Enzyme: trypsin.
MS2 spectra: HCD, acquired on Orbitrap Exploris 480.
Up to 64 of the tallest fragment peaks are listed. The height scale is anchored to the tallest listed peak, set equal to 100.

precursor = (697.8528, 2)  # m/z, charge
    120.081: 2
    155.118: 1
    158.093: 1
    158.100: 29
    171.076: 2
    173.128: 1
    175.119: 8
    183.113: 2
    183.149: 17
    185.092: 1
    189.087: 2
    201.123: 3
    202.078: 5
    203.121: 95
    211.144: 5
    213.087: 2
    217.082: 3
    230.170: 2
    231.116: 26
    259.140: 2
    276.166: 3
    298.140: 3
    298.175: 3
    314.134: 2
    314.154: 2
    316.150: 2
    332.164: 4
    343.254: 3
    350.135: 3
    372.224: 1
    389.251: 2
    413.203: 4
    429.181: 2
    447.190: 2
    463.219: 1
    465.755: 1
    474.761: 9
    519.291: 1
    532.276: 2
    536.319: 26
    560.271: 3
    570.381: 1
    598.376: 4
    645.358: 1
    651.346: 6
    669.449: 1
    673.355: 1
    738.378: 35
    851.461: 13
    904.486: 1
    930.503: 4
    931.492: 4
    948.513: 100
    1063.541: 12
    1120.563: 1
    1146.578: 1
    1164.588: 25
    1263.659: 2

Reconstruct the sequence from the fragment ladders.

The precursor appears at m/z 697.8528 with charge 2+; its neutral mass is 1393.691 Da.

y-ion series, C-terminus onward, starting at 19.018 (water plus a proton):
y1 175.119: +156.101 = R
y2 276.166: +101.047 = T
y3 389.251: +113.085 = L/I
y4 536.319: +147.068 = F
y5 651.346: +115.027 = D
y6 738.378: +87.032 = S
y7 851.461: +113.083 = L/I
y8 948.513: +97.052 = P
y9 1063.541: +115.028 = D
y10 1164.588: +101.047 = T
y11 1263.659: +99.071 = V
From the last y ion to the intact peptide (MH+): 131.04 = M

Starting from a proton (1.007), the b series reads from the N-terminus:
b2 231.116: +230.109 = tentatively E + T, or M + V, order unknown
b3 332.164: +101.048 = T
b4 447.190: +115.026 = D

The matching sequence is MVTDPISDFLTR, which has a calculated mass of 1393.691 Da. The mass differences alone cannot distinguish L from I.

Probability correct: 99%
Annotation: [(120.081, "F immonium"), (158.093, "y1-NH3+"), (173.128, "internal VT-CO"), (175.119, "y1+"), (183.113, "internal VT-H2O"), (183.149, "internal PI-CO"), (185.092, "internal DP-CO"), (189.087, "internal TD-CO"), (201.123, "internal VT"), (203.121, "a2+"), (211.144, "internal PI"), (213.087, "internal DP"), (217.082, "internal TD"), (231.116, "b2+"), (259.140, "y2-NH3+"), (276.166, "y2+"), (298.140, "internal VTD-H2O"), (298.175, "internal PIS"), (314.134, "internal TDP"), (314.154, "b3-H2O+"), (316.150, "internal VTD"), (332.164, "b3+"), (350.135, "internal SDF"), (372.224, "y3-NH3+"), (389.251, "y3+"), (413.203, "internal VTDP"), (429.181, "b4-H2O+"), (447.190, "b4+"), (463.219, "internal ISDF"), (465.755, "y8-H2O++"), (474.761, "y8++"), (519.291, "y4-NH3+"), (532.276, "y9++"), (536.319, "y4+"), (560.271, "internal PISDF"), (651.346, "y5+"), (673.355, "internal PISDFL"), (738.378, "y6+"), (851.461, "y7+"), (930.503, "y8-H2O+"), (931.492, "y8-NH3+"), (948.513, "y8+"), (1063.541, "y9+"), (1146.578, "y10-H2O+"), (1164.588, "y10+"), (1263.659, "y11+")]